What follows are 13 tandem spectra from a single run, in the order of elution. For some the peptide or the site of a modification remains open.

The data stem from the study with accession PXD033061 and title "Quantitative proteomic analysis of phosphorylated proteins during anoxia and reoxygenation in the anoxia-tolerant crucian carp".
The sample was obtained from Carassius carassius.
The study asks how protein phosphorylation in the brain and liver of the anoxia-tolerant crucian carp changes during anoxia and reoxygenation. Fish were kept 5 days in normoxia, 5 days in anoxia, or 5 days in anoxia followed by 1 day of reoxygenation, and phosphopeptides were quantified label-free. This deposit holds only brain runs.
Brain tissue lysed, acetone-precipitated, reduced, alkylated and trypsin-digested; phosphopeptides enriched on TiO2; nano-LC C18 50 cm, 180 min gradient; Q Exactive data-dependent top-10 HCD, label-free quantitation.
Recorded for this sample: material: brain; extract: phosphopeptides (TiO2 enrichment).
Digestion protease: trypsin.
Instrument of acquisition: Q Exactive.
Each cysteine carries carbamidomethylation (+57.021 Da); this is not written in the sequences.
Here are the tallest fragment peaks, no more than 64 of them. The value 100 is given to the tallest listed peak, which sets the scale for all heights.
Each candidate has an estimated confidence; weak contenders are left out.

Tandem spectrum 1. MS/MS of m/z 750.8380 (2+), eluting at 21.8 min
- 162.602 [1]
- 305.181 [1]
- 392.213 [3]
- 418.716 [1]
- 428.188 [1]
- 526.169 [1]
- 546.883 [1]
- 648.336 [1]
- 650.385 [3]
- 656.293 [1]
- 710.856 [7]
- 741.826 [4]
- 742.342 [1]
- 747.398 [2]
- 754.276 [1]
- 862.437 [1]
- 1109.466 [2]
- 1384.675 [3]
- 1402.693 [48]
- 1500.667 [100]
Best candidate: S[Phospho]RSDIDVNAASSAK
Confidence: 0.55
Competing matches: SRS[Phospho]DIDVNAASSAK, probability 0.35
Ions assigned for the first candidate: 305.181 = y3; 392.213 = y4; 428.188 = b4-H3PO4; 526.169 = b4; 648.336 = y7; 656.293 = b6-H3PO4; 741.826 = precursor-H2O^2+; 747.398 = y8; 754.276 = b6; 862.437 = y9; 1109.466 = b10; 1500.667 = precursor

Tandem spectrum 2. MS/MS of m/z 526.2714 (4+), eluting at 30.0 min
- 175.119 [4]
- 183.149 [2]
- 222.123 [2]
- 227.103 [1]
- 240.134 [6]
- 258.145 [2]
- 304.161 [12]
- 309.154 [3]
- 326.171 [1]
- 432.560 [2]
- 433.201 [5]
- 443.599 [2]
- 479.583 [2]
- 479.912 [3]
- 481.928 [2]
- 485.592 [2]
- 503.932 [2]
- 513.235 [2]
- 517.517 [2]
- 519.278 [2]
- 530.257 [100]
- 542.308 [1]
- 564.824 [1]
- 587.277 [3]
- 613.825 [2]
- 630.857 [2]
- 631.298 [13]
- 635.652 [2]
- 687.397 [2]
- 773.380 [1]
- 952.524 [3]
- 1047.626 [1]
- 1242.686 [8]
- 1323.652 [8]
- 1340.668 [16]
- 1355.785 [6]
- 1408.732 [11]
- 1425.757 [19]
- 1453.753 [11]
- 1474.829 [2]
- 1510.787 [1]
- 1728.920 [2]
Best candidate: EKS[Phospho]PIRKPIDNLTPEER
Confidence: 0.90
Modified residues: phosphorylation on S3
Matched intensity: 66%
Order taken from the database: E1-K2, S3-L12
Ions assigned: 175.119 = y1; 227.103 = internal-PE; 240.134 = b2-H2O; 258.145 = b2; 304.161 = y2; 326.171 = internal-PID; 433.201 = y3; 513.235 = y4-NH3; 530.257 = y4; 630.857 = b11-H3PO4^2+; 631.298 = y5; 687.397 = b12-H3PO4^2+; 1340.668 = b11-H2O; 1453.753 = b12-H2O; 1474.829 = b13-H3PO4

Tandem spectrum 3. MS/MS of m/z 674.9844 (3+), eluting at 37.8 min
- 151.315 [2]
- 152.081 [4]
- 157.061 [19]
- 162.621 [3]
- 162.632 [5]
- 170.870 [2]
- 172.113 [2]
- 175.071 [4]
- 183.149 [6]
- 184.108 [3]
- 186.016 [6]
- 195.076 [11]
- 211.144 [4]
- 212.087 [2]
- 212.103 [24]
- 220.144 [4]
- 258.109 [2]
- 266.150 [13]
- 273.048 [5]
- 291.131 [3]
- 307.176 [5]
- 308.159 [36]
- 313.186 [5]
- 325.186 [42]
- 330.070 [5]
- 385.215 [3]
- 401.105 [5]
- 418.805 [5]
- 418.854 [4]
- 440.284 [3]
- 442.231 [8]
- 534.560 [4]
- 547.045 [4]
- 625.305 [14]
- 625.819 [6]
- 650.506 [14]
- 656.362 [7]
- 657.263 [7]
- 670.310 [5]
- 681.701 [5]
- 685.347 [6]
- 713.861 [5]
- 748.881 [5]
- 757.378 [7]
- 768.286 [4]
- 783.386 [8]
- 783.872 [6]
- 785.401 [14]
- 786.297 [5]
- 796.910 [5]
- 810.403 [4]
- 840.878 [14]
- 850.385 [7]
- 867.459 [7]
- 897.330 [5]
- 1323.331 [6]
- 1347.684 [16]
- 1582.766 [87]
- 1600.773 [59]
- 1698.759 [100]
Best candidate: NPLPSKETIEQEKQAGSS[Phospho]
Confidence: 0.95
Competing matches: NPLPSKETIEQEKQAGS[Phospho]S, probability 0.05
Modified residues: phosphorylation on S18
Matched intensity: 56%
Order taken from the database: N1-P2, P4-T8, I9-Q11, K13-Q14
Ions assigned for the first candidate: 175.071 = y2-H3PO4; 183.149 = internal-PL-CO; 184.108 = a2; 186.016 = y1; 195.076 = b2-NH3; 211.144 = internal-PL; 212.103 = b2; 258.109 = internal-EQ; 273.048 = y2; 307.176 = b3-H2O; 308.159 = b3-NH3; 313.186 = internal-PSK; 325.186 = b3; 330.070 = y3; 401.105 = y4; 442.231 = internal-PSKE; 656.362 = internal-PSKETI; 657.263 = y6; 768.286 = y7-H2O; 786.297 = y7; 840.878 = y15-H2O^2+; 867.459 = b8; 897.330 = y8-NH3; 1600.773 = y15-H3PO4; 1698.759 = y15

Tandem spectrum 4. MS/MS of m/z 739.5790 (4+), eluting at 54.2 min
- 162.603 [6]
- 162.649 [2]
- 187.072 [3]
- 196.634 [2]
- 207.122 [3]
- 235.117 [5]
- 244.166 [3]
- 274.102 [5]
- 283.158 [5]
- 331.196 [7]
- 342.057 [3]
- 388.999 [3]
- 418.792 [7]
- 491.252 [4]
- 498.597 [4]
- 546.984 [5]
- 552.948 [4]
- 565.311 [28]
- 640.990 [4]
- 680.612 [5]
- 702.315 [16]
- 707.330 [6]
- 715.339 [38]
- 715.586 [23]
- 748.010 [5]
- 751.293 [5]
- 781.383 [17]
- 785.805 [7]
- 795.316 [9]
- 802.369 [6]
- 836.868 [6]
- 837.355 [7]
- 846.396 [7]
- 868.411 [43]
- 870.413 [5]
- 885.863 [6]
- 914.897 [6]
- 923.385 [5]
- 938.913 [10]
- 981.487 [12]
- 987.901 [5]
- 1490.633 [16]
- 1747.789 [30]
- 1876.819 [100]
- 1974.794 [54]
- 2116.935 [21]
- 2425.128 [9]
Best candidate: SSSRDSNRES[Phospho]ISDSLSGELSTDPHSPK
Confidence: 0.20
Competing matches: S[Phospho]SSRDSNRESISDSLSGELSTDPHSPK, probability 0.15; SS[Phospho]SRDSNRESISDSLSGELSTDPHSPK, probability 0.15; SSS[Phospho]RDSNRESISDSLSGELSTDPHSPK, probability 0.15
Ions assigned for the first candidate: 187.072 = internal-GE; 207.122 = internal-PH-CO; 235.117 = internal-PH; 244.166 = y2; 274.102 = internal-SGE; 283.158 = y5^2+; 331.196 = y3; 491.252 = y9^2+; 565.311 = y5; 702.315 = b13-H3PO4^2+; 751.293 = b13^2+; 781.383 = y7; 785.805 = b14-H2O^2+; 802.369 = b15-H3PO4^2+; 868.411 = y8; 885.863 = b16-H2O^2+; 923.385 = b17^2+; 938.913 = b18-H3PO4^2+; 981.487 = y9; 987.901 = b18^2+; 1490.633 = b14-H3PO4; 1747.789 = b17-H3PO4; 1876.819 = b18-H3PO4; 1974.794 = b18

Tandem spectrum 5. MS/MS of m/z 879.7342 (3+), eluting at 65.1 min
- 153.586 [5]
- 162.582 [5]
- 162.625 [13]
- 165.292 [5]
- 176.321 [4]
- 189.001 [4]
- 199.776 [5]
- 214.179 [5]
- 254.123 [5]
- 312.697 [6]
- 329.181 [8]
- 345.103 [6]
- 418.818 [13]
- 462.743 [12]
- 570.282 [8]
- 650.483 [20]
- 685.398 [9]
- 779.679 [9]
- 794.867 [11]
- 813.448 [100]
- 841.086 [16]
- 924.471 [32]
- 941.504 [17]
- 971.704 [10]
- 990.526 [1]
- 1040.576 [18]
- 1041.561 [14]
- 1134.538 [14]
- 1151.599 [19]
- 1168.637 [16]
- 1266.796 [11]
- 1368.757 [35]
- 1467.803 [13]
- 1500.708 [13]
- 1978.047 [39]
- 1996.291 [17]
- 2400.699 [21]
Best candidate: DNDM[Oxidation]S[Phospho]PSNNVVSIQVQPTENKPK
Confidence: 0.70
Competing matches: DNDM[Oxidation]SPS[Phospho]NNVVSIQVQPTENKPK, probability 0.15
Ions assigned for the first candidate: 329.181 = internal-SIQ; 345.103 = b3; 462.743 = y8-NH3^2+; 813.448 = y7; 924.471 = y8-NH3; 941.504 = y8; 1040.576 = y9; 1151.599 = y10-NH3; 1168.637 = y10; 1368.757 = y12; 1467.803 = y13

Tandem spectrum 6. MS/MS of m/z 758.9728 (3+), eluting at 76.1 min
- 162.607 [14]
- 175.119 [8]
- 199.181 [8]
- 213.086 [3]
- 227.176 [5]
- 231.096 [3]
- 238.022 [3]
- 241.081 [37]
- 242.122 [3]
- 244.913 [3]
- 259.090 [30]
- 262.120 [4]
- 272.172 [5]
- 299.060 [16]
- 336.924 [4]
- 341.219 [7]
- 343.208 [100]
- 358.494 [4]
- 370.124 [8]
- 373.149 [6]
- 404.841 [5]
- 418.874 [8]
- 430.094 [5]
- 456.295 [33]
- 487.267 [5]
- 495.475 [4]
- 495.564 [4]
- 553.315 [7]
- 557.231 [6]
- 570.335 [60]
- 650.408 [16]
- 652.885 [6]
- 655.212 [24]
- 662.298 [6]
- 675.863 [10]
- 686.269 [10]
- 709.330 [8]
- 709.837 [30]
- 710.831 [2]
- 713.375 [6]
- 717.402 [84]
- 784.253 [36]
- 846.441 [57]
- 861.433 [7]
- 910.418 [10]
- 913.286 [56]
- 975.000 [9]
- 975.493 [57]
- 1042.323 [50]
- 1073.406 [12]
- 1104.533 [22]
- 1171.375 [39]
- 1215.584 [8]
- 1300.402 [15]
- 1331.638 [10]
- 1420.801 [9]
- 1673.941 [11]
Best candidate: RSS[Phospho]DEEEEEEEEFNLPAR
Confidence: 0.50
Competing matches: RS[Phospho]SDEEEEEEEEFNLPAR, probability 0.45
Ions assigned for the first candidate: 175.119 = y1; 231.096 = internal-EE-CO; 241.081 = internal-EE-H2O; 259.090 = internal-EE; 262.120 = internal-FN; 343.208 = y3; 456.295 = y4; 553.315 = y5-NH3; 557.231 = b5-H3PO4; 570.335 = y5; 655.212 = b5; 686.269 = b6-H3PO4; 717.402 = y6; 784.253 = b6; 846.441 = y7; 913.286 = b7; 975.493 = y8; 1042.323 = b8; 1073.406 = b9-H3PO4; 1104.533 = y9; 1171.375 = b9; 1215.584 = y10-H2O; 1300.402 = b10

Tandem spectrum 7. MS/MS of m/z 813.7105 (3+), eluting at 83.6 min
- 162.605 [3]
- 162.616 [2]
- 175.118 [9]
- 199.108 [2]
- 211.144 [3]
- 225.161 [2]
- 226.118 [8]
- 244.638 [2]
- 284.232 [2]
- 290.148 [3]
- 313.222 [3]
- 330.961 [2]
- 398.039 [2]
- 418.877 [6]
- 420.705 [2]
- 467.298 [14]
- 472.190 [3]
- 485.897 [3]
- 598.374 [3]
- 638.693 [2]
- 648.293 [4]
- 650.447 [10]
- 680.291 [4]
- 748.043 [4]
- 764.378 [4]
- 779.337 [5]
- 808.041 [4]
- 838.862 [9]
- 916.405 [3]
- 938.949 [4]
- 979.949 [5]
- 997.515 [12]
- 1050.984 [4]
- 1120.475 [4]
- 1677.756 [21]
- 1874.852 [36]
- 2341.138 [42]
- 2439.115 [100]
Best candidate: KLAAT[Phospho]PTPIGGMTGFHMQTEDR
Confidence: 0.70
Competing matches: KLAATPT[Phospho]PIGGMTGFHMQTEDR, probability 0.15; KLAATPTPIGGMT[Phospho]GFHMQTEDR, probability 0.05
Ions assigned for the first candidate: 175.118 = y1; 225.161 = b2-NH3; 290.148 = y2; 313.222 = b3; 467.298 = b5-H3PO4; 648.293 = y5; 779.337 = y6; 808.041 = precursor-NH3^3+; 916.405 = y7; 1120.475 = y9; 1874.852 = y17; 2439.115 = precursor

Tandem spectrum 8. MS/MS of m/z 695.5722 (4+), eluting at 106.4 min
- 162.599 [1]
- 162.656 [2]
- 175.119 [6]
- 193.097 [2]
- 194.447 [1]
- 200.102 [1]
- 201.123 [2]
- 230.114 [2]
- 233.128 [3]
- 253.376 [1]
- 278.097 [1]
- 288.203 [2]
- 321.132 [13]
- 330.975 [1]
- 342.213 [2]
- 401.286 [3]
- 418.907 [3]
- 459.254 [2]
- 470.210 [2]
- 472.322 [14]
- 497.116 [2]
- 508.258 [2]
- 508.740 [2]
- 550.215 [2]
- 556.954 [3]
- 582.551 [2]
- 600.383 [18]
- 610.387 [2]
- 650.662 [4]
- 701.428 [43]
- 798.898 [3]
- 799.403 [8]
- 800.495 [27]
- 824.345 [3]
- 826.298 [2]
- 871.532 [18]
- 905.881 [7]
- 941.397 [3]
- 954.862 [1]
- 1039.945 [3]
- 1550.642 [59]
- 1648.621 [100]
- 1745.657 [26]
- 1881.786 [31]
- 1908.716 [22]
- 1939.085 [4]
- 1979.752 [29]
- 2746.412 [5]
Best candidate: GYFEDRRPS[Phospho]ANCDPYAVTQALIR
Confidence: 0.90
Modified residues: phosphorylation on S9
Matched intensity: 86%
Order taken from the database: G1-D13
Ions assigned: 175.119 = y1; 193.097 = a2; 200.102 = internal-QA; 201.123 = internal-VT; 230.114 = internal-TQ; 288.203 = y2; 342.213 = y6-H2O^2+; 401.286 = y3; 472.322 = y4; 550.215 = b13^3+; 600.383 = y5; 701.428 = y6; 800.495 = y7; 824.345 = b14-H3PO4^2+; 871.532 = y8; 905.881 = b15-H3PO4^2+; 941.397 = b16-H3PO4^2+; 954.862 = b15^2+; 1039.945 = b17^2+; 1550.642 = b13-H3PO4; 1648.621 = b13; 1745.657 = b14; 1881.786 = b16-H3PO4; 1908.716 = b15; 1979.752 = b16

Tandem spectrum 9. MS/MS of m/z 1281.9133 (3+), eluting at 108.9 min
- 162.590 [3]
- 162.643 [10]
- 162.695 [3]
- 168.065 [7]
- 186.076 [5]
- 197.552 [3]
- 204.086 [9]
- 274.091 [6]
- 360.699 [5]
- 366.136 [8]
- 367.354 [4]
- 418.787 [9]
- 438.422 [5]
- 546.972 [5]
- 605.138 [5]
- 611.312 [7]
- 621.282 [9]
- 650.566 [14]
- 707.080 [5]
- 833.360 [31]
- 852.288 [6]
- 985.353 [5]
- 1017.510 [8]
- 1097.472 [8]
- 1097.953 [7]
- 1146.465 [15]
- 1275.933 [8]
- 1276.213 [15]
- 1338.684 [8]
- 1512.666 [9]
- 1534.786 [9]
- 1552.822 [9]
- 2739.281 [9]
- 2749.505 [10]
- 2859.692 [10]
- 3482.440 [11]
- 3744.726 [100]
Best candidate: TLTHSAICNLNITLPVYSKESDS[Phospho]EQEPDEETSR
Confidence: 0.25
Competing matches: TLTHSAICNLNITLPVYSKES[Phospho]DSEQEPDEETSR, probability 0.20; TLTHSAICNLNITLPVYS[Phospho]KESDSEQEPDEETSR, probability 0.10
Ions assigned for the first candidate: 611.312 = b6; 621.282 = y5; 833.360 = y7; 1097.472 = y19-H3PO4^2+; 1097.953 = y18^2+; 1146.465 = y19^2+; 1275.933 = precursor-H2O^3+; 1338.684 = b12; 1534.786 = b14-H2O; 1552.822 = b14

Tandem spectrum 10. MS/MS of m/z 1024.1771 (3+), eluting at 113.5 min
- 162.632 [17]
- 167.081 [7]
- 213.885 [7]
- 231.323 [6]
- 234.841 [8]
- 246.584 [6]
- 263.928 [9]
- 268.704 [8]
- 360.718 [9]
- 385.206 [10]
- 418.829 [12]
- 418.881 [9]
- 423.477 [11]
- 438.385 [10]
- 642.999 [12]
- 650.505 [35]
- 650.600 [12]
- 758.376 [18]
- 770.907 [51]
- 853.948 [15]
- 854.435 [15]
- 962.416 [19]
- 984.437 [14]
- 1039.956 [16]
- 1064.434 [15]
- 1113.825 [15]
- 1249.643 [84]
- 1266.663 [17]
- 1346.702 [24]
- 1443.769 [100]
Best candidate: VKEVPNELEDLPS[Phospho]PPPPPSPLPTSSPNR
Confidence: 0.60
Ions assigned: 758.376 = y7; 770.907 = y15^2+; 853.948 = y17-H3PO4^2+; 854.435 = y8-NH3; 1249.643 = y12; 1266.663 = b11; 1346.702 = y13; 1443.769 = y14

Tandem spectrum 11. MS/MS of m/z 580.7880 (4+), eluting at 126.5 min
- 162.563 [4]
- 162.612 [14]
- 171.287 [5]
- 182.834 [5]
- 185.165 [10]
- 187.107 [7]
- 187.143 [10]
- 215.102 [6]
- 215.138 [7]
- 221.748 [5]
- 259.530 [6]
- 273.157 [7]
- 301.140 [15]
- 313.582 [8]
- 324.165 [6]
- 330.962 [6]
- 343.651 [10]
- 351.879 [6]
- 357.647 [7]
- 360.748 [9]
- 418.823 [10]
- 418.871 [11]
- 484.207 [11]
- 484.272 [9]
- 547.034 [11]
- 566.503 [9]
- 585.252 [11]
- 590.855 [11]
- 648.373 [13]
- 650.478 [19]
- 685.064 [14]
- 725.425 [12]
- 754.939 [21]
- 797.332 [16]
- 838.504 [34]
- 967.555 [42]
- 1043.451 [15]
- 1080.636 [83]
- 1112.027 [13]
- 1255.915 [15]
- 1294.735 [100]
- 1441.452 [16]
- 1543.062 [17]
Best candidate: [Acetyl]-S[Phospho]EKDTETLDVIELAEHLKK
Confidence: 0.85
Competing matches: [Acetyl]-SEKDT[Phospho]ETLDVIELAEHLKK, probability 0.15
Modified residues: acetylation on the N-terminus and phosphorylation on S1
Matched intensity: 55%
Order taken from the database: S1-E6, T7-L8, D9-V10, A14-K19
Ions assigned for the first candidate: 187.107 = internal-DV-CO; 187.143 = internal-TL-CO; 215.102 = internal-DV; 215.138 = internal-TL; 357.647 = b6-H3PO4^2+; 484.207 = b4-H3PO4; 585.252 = b5-H3PO4; 725.425 = y6; 754.939 = y13^2+; 838.504 = y7; 967.555 = y8; 1043.451 = b9-H3PO4; 1080.636 = y9; 1294.735 = y11

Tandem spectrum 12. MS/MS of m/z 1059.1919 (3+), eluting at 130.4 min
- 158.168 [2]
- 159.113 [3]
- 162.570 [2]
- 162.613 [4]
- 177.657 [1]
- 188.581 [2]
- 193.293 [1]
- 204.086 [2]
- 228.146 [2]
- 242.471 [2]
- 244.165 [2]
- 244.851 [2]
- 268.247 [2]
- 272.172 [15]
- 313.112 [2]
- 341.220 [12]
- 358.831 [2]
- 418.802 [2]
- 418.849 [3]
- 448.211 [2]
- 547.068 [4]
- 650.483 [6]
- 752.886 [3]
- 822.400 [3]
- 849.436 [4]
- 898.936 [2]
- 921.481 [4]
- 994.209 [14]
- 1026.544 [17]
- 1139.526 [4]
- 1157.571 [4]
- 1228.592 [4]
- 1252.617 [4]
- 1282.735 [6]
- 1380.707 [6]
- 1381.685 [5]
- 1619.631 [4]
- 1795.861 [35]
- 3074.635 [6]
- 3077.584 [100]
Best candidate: RAS[Phospho]GQAFEVILKPPSPVSDVAHSITS[Phospho]PPK
Confidence: 0.35
Competing matches: RAS[Phospho]GQAFEVILKPPSPVSDVAHS[Phospho]ITSPPK, probability 0.10; RAS[Phospho]GQAFEVILKPPS[Phospho]PVSDVAHSITSPPK, probability 0.05; RAS[Phospho]GQAFEVILKPPSPVSDVAHSIT[Phospho]SPPK, probability 0.05
Ions assigned for the first candidate: 228.146 = b2; 244.165 = y2; 341.220 = y3; 1026.544 = precursor-H3PO4^3+; 1139.526 = b10; 1252.617 = b11; 1282.735 = b12-H3PO4; 1380.707 = b12; 1795.861 = y17

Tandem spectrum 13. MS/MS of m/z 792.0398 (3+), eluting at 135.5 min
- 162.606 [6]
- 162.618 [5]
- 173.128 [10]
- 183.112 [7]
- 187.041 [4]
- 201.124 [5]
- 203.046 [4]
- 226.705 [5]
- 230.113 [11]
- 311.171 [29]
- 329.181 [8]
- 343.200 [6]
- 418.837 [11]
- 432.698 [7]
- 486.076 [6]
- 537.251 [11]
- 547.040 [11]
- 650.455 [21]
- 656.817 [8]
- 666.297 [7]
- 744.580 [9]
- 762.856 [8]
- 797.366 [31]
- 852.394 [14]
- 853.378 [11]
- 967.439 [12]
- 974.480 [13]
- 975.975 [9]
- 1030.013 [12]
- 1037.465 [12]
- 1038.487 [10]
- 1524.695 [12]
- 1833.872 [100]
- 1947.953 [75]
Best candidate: VTQILQS[Phospho]PDFKEELECMVK
Confidence: 0.90
Modified residues: phosphorylation on S7
Matched intensity: 50%
Order taken from the database: V1-T2, I4-S7, P8-D9, F10-K11, E12-L14, C16-K19
Ions assigned: 173.128 = a2; 183.112 = b2-H2O; 201.124 = b2; 230.113 = internal-TQ; 311.171 = b3-H2O; 329.181 = b3; 343.200 = internal-TQI; 537.251 = y4; 656.817 = y10^2+; 666.297 = y5; 762.856 = y12^2+; 797.366 = y13-H3PO4^2+; 974.480 = y16-H3PO4^2+; 1037.465 = y8; 1524.695 = y12; 1947.953 = y16-H3PO4